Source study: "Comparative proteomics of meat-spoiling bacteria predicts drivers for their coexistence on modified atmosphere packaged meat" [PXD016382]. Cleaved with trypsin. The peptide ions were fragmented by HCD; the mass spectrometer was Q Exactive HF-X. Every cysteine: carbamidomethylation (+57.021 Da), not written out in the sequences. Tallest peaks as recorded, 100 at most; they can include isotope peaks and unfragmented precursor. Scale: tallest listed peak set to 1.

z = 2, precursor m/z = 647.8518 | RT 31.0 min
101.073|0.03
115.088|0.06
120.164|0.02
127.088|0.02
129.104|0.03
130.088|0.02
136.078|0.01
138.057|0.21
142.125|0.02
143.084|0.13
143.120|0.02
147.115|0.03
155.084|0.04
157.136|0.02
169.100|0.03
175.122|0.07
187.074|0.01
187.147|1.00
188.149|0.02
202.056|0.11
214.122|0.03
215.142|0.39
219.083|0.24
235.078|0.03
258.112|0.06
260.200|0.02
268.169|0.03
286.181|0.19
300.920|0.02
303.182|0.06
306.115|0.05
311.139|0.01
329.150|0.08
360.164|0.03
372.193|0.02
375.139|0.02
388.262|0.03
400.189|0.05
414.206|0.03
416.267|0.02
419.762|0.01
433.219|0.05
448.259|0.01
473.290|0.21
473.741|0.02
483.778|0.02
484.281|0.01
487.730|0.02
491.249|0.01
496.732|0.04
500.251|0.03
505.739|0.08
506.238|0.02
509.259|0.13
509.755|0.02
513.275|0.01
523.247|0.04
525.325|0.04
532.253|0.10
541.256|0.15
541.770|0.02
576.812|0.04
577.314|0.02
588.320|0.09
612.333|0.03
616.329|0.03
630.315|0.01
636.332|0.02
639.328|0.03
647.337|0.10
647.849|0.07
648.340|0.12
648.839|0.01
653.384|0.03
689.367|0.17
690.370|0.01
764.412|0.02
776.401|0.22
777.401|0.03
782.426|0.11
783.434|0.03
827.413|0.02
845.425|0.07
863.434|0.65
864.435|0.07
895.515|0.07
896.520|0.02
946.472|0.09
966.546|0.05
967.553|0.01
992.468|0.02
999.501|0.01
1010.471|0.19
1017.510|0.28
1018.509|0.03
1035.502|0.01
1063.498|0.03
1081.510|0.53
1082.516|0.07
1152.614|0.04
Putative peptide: AAADAIEQHQLK
Conf.: 0.90
Formula: C55H91N17O19
Monoisotopic mass: 1293.6677 Da
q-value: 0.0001
Precursor neutral mass: 1293.689 Da
Annotated peaks: 101.073 (imm. Q); 115.088 (a2); 129.104 (y1-H2O); 130.088 (y1-NH3); 143.084 (b2); 147.115 (y1); 214.122 (b3); 260.200 (y2); 311.139 (b4-H2O); 329.150 (b4); 372.193 (a5); 388.262 (y3); 400.189 (b5); 448.259 (y7++); 483.778 (y8++); 484.281 (y8++ 13C); 513.275 (b6); 525.325 (y4); 576.812 (y10++); 577.314 (y10++ 13C); 612.333 (y11++); 647.849 (p++); 653.384 (y5); 764.412 (y6-H2O); 782.426 (y6); 783.434 (y6 13C); 895.515 (y7); 896.520 (y7 13C); 966.546 (y8); 967.553 (y8 13C); 1035.502 (b10); 1152.614 (y10)
Likely co-fragmented peptide: TIAM[Oxidation]SSTDGLQR, charge 2, m/z 648.33; its peaks: 175.122 (y1); 215.142 (b2); 286.181 (b3); 303.182 (y2); 416.267 (y3); 433.219 (b4); 473.290 (y4); 588.320 (y5); 689.367 (y6); 776.401 (y7); 863.434 (y8); 1010.471 (y9); 1081.510 (y10)